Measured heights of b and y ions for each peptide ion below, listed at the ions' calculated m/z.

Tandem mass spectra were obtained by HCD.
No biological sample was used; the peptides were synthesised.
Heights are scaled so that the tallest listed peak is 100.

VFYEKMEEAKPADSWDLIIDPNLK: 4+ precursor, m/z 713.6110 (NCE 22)
147.113 2 y(1)
236.150 1 y(4)(2+)
247.144 7 b(2)
260.197 1 y(2)
350.205 6 y(6)(2+)
406.747 13 y(7)(2+)
410.207 1 b(3)
463.289 6 y(8)(2+)
471.293 28 y(4)
520.803 1 y(9)(2+)
528.739 1 b(8)(2+)
539.250 1 b(4)
564.258 1 b(9)(2+)
586.320 29 y(5)
604.615 2 b(15)(3+)
628.305 2 b(10)(2+)
642.957 26 b(16)(3+)
657.359 2 y(11)(2+)
667.345 1 b(5)
680.652 11 b(17)(3+)
699.404 100 y(6)
712.350 1 b(12)(2+)
714.872 1 y(12)(2+)
718.347 6 b(18)(3+)
756.042 1 b(19)(3+)
769.863 2 b(13)(2+)
798.385 1 b(6)
812.488 27 y(7)
869.100 1 y(22)(3+)
906.419 3 b(15)(2+)
925.572 6 y(8)
927.428 1 b(7)
963.933 59 b(16)(2+)
1020.475 38 b(17)(2+)
1040.599 2 y(9)
1056.471 2 b(8)
1077.017 7 b(18)(2+)
1127.508 3 b(9)
1255.603 1 b(10)

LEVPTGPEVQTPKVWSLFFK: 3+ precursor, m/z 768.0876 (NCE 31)
147.113 8 y(1)
221.128 9 y(3)(2+)
243.134 100 b(2)
294.181 9 y(2)
342.202 11 b(3)
441.250 8 y(3)
554.334 2 y(4)
576.334 2 y(9)(2+)
641.366 5 y(5)
690.887 2 y(11)(2+)
804.943 2 y(13)(2+)
827.445 5 y(6)
853.469 12 y(14)(2+)
881.980 25 y(15)(2+)
932.504 21 y(16)(2+)
981.030 50 y(17)(2+)
1030.564 7 y(18)(2+)
1151.661 12 y(9)
1252.709 3 y(10)
1380.767 6 y(11)

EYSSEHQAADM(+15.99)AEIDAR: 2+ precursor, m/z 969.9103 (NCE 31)
175.119 9 y(1)
246.156 100 y(2)
293.113 5 b(2)
361.183 12 y(3)
380.145 2 b(3)
467.177 1 b(4)
474.267 13 y(4)
596.220 3 b(5)
603.310 8 y(5)
603.775 1 y(11)(2+)
633.241 1 b(11)(2+)
672.304 28 y(12)(2+)
674.347 10 y(6)
733.279 28 b(6)
733.280 28 b(13)(2+)
736.825 3 y(13)(2+)
780.341 9 y(14)(2+)
821.382 17 y(7)
823.857 15 y(15)(2+)
861.337 28 b(7)
905.389 8 y(16)(2+)
932.374 17 b(8)
936.409 11 y(8)
1003.412 9 b(9)
1007.446 19 y(9)
1078.483 37 y(10)
1118.438 15 b(10)
1206.542 19 y(11)
1265.474 2 b(11)
1336.511 2 b(12)
1343.601 12 y(12)
1465.554 4 b(13)
1472.643 1 y(13)
1559.675 1 y(14)
1578.638 2 b(14)
1646.708 1 y(15)
1693.665 7 b(15)
1764.702 1 b(16)

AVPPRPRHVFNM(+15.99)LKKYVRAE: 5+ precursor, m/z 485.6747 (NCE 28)
148.060 62 y(1)
171.113 100 b(2)
219.098 2 y(2)
319.169 3 y(5)(2+)
375.199 12 y(3)
383.216 32 y(6)(2+)
447.264 19 y(7)(2+)
472.255 11 y(11)(3+)
474.267 37 y(4)
503.806 4 y(8)(2+)
511.282 4 b(13)(3+)
550.964 15 y(13)(3+)
577.324 5 y(9)(2+)
634.345 8 y(10)(2+)
635.349 14 y(15)(3+)
637.330 80 y(5)
765.425 55 y(6)
766.419 24 b(13)(2+)
825.943 5 y(13)(2+)
893.520 8 y(7)

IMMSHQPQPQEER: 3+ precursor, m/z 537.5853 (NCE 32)
175.119 11 y(1)
245.132 17 b(2)
304.162 13 y(2)
329.661 13 y(5)(2+)
364.665 3 b(6)(2+)
376.172 1 b(3)
433.204 7 y(3)
442.217 2 y(7)(2+)
506.246 2 y(8)(2+)
561.263 7 y(4)
574.776 11 y(9)(2+)
600.263 2 b(5)
618.292 9 y(10)(2+)
658.315 93 y(5)
683.812 19 y(11)(2+)
728.322 9 b(6)
749.332 23 y(12)(2+)
786.374 3 y(6)
825.375 2 b(7)
883.427 100 y(7)
953.433 2 b(8)
1011.485 13 y(8)
1148.544 1 y(9)
1235.576 2 y(10)

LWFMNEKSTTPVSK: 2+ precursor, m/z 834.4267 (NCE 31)
147.113 15 y(1)
234.145 60 y(2)
300.171 100 b(2)
333.213 5 y(3)
430.266 67 y(4)
447.239 34 b(3)
531.314 11 y(5)
545.791 6 y(10)(2+)
578.280 4 b(4)
611.311 13 y(11)(2+)
632.361 9 y(6)
684.845 63 y(12)(2+)
692.323 2 b(5)
719.393 26 y(7)
777.885 31 y(13)(2+)
821.365 9 b(6)
847.488 23 y(8)
949.460 2 b(7)
976.531 15 y(9)
1036.492 5 b(8)
1090.574 33 y(10)
1137.540 2 b(9)
1221.614 33 y(11)
1238.587 12 b(10)
1368.683 37 y(12)
1434.709 3 b(12)

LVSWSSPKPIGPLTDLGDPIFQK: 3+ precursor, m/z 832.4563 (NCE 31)
147.113 12 y(1)
213.160 55 b(2)
268.166 5 y(4)(2+)
275.171 13 y(2)
300.192 23 b(3)
316.692 2 y(5)(2+)
422.240 33 y(3)
486.271 9 b(4)
573.303 3 b(5)
625.351 5 b(12)(2+)
632.377 100 y(5)
660.335 2 b(6)
672.364 6 y(12)(2+)
747.404 12 y(6)
789.930 2 b(15)(2+)
804.425 46 y(7)
805.943 8 y(15)(2+)
917.509 22 y(8)
918.517 24 y(17)(2+)
962.033 9 y(18)(2+)
1005.549 18 y(19)(2+)
1032.536 21 y(9)
1095.620 9 b(10)
1098.589 8 y(20)(2+)
1133.584 21 y(10)
1142.105 27 y(21)(2+)
1152.641 9 b(11)
1191.639 3 y(22)(2+)
1246.668 3 y(11)
1343.721 4 y(12)
1400.742 6 y(13)
1610.879 9 y(15)

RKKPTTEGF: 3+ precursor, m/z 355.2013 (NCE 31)
166.086 100 y(1)
223.108 19 y(2)
285.203 11 b(2)
306.203 4 b(5)(2+)
356.727 9 b(6)(2+)
413.298 17 b(3)
421.248 7 b(7)(2+)
449.759 24 b(8)(2+)
611.399 4 b(5)

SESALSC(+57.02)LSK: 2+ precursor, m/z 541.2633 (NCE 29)
147.113 13 y(1)
217.082 48 b(2)
234.145 7 y(2)
304.114 12 b(3)
347.229 5 y(3)
354.191 2 y(6)(2+)
375.151 4 b(4)
488.235 1 b(5)
507.260 8 y(4)
594.292 41 y(5)
707.376 39 y(6)
778.413 23 y(7)
865.445 100 y(8)